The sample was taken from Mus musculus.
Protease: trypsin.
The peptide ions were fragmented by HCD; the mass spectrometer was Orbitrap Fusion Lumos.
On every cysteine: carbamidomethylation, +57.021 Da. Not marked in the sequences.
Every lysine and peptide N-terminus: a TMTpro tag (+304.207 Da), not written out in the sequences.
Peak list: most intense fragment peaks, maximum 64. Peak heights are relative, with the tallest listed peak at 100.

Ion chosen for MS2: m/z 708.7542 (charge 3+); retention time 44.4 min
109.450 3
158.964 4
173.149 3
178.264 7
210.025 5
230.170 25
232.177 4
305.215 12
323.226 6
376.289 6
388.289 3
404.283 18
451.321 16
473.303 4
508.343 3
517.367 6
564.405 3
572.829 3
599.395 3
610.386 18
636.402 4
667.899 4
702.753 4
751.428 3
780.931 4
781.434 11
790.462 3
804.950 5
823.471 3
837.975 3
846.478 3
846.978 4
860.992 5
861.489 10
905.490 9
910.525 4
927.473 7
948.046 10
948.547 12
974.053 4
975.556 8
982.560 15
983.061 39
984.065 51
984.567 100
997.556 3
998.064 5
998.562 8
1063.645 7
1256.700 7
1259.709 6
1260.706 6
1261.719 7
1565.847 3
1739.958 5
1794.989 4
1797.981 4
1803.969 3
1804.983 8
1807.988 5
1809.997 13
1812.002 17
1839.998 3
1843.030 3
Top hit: VLSGEDKSNIK with a sodium ion in place of a proton (+21.982 Da) (unlocalised) (low)
Peak identities: 451.321 (y1), 564.405 (y2), 599.395 (y5^2+), 667.899 (y6^2+), 860.992 (y10^2+), 404.283 (b1), 517.367 (b2), 790.462 (b5), 927.473 (b6), 780.931 (b9^2+), 376.289 (a1), 702.753 (precursor-18^3+), 305.215 (tag ion), 861.489 (y10^2+ iso1)